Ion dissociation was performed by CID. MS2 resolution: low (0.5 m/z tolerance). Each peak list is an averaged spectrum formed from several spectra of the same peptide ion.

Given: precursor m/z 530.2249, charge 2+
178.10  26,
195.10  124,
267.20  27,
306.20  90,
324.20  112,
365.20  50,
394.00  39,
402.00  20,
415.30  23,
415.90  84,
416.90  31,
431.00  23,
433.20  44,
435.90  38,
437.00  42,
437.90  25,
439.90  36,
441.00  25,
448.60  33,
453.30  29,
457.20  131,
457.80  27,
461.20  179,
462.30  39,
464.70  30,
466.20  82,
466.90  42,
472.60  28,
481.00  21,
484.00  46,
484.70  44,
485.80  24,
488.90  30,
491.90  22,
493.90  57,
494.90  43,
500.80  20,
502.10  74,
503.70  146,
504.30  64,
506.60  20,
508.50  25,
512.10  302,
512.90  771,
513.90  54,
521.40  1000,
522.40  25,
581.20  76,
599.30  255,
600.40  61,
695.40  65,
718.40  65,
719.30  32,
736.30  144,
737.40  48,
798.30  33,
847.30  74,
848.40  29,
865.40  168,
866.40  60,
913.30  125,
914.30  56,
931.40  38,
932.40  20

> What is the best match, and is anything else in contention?
GHEHPHCDK
Estimated probability: 99%

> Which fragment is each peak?
195.10,b2
306.20,b3-H2O
324.20,b3
365.20,y3
457.20,b8²⁺
461.20,b4
462.30,b4 isotope
521.40,precursor-H2O²⁺
581.20,y5-H2O
599.30,y5
600.40,y5 isotope
695.40,b6
718.40,y6-H2O
736.30,y6
737.40,y6 isotope
798.30,b7
847.30,y7-H2O
865.40,y7
866.40,y7 isotope
913.30,b8
914.30,b8 isotope

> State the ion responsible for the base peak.
m/z: 521.40 | Ion: precursor-H2O²⁺ | Description: the whole peptide after loss of water